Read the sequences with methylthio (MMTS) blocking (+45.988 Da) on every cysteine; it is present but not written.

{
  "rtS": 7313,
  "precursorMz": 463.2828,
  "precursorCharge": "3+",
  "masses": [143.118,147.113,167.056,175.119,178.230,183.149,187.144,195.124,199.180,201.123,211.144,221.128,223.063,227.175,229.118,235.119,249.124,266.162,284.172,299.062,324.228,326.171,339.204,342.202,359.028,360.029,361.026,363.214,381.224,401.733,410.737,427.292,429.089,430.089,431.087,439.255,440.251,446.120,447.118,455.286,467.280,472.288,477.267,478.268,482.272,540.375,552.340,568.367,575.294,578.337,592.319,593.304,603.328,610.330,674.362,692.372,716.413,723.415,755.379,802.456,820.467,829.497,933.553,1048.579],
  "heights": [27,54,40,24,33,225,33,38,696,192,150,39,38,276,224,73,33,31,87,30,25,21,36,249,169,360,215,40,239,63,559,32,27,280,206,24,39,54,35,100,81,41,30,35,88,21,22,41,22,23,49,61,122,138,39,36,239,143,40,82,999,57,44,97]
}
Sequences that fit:
  LLLDIPLQTPHK | high
Intensity explained: 69%
Backbone bonds with an ion: 10 of 11
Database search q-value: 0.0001
Source protein: E3 SUMO-protein ligase RanBP2 (Ranbp2, Q9ERU9)
Location: 1982-1993
Neutral mass: 1386.827 Da
Order not shown by the fragments: none
Fragment assignments:
y1 147.113
int(IP-CO) 183.149
a2 199.180
int(LD-CO) 201.123
int(IP) 211.144
b2 227.175
int(LD) 229.118
int(PH) 235.119
y2-H2O 266.162
y2 284.172
int(IPL) 324.228
int(DIP) 326.171
int(PLQ) 339.204
int(LLD) 342.202
y3-H2O 363.214
y3 381.224
y7-H2O++ 401.733
y7++ 410.737
a4 427.292
int(LDIP) 439.255
int(PLQT) 440.251
b4 455.286
y8++ 467.280
y4 482.272
a5 540.375
b5 568.367
y5-H2O 592.319
y5-NH3 593.304
y5 610.330
int(PLQTPH) 674.362
y6 723.415
y7-H2O 802.456
y7 820.467
y8 933.553
y9 1048.579

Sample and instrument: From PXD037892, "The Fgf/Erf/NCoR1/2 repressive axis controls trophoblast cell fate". The biological material was derived from Mus musculus. The sample: strain: TSGFP trophoblast stem cell line; material: trophoblast stem cells; genotype: Tbl1x-3xFlag overexpression; treatment: PD0325901; dose: 3 µM; extract: anti-FLAG co-immunoprecipitation of nuclear extract, on-bead digest; method: Orbitrap Fusion Lumos. Proteolytic enzyme: trypsin. Fragmented by HCD.